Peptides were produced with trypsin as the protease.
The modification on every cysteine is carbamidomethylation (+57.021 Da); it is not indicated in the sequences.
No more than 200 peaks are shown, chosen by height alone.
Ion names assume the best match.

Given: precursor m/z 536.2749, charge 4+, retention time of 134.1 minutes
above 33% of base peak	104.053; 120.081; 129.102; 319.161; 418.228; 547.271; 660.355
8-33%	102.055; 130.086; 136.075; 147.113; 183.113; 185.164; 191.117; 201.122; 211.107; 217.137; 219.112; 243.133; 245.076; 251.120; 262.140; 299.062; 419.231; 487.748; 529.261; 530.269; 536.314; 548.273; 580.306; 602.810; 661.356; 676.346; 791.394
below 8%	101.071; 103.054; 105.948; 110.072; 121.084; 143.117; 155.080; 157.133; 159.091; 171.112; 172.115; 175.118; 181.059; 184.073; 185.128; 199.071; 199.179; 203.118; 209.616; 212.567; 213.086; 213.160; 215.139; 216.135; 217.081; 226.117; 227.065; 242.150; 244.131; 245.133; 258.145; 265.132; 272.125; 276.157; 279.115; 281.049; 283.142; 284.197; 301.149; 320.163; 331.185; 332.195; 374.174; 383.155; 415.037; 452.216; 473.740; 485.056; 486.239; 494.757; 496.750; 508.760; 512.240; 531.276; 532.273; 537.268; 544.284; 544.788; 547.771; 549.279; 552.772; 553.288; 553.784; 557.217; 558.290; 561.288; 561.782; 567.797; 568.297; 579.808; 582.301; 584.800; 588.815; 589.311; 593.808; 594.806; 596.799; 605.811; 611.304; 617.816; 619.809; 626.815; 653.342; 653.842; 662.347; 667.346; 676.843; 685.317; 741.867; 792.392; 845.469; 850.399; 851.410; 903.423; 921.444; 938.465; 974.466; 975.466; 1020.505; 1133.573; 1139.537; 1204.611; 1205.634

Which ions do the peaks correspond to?
102.06 -> a1 | 104.05 -> M immonium | 120.08 -> F immonium | 121.08 -> F immonium iso1 | 129.10 -> y1-H2O | 130.09 -> y1-NH3 | 143.12 -> int AV-CO | 147.11 -> y1 | 157.13 -> int LA-CO | 171.11 -> int AV | 185.13 -> int LA | 185.16 -> int VL-CO | 191.12 -> int FA-CO | 209.62 -> y4++ | 213.16 -> int VL | 215.14 -> int IE-CO | 216.14 -> int SK | 217.08 -> a2 | 217.14 -> int MI-CO | 219.11 -> int FA | 227.07 -> b2-H2O | 243.13 -> int IE | 244.13 -> y2-H2O | 245.08 -> b2 | 245.13 -> int MI | 262.14 -> y2 | 265.13 -> y5-H2O++ | 272.13 -> int VGD | 279.12 -> b5-H2O++ | 284.20 -> int AVL | 301.15 -> y3-H2O | 319.16 -> y3 | 320.16 -> y3 iso1 | 332.20 -> int LAF | 374.17 -> int MIE | 418.23 -> y4 | 419.23 -> y4 iso1 | 452.22 -> b8-H2O++ | 529.26 -> y5-H2O | 530.27 -> y5-H2O iso1 | 531.28 -> y5-H2O iso2 | 547.27 -> y5 | 548.27 -> y5 iso1 | 549.28 -> y5 iso2 | 553.29 -> y10-NH3++ | 553.78 -> y10-NH3++ iso1 | 557.22 -> b5-H2O | 558.29 -> b10-H2O++ | 593.81 -> b11-H2O++ | 602.81 -> b11++ | 660.36 -> y6 | 661.36 -> y6 iso1 | 667.35 -> b12-H2O++ | 676.35 -> b12++ | 676.84 -> b12++ iso1 | 685.32 -> b6-H2O | 741.87 -> b13++ | 791.39 -> y7 | 792.39 -> y7 iso1 | 850.40 -> b7 | 851.41 -> b7 iso1 | 903.42 -> b8-H2O | 938.47 -> y8 | 1020.51 -> b9 | 1133.57 -> b10 | 1204.61 -> b11

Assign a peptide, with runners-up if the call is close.
EDSKDKFAVLAFMIEVGDK [0.99]

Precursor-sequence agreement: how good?
Error -0.4 ppm vs. calculated m/z 536.2751.

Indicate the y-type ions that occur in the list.
y1, y2, y3, y4, y5, y6, y7 and y8.

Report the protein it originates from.
Carbonic anhydrase 4 (Ca4, Q64444), residues 150 to 168; the same sequence is also encoded elsewhere (other genes: 1).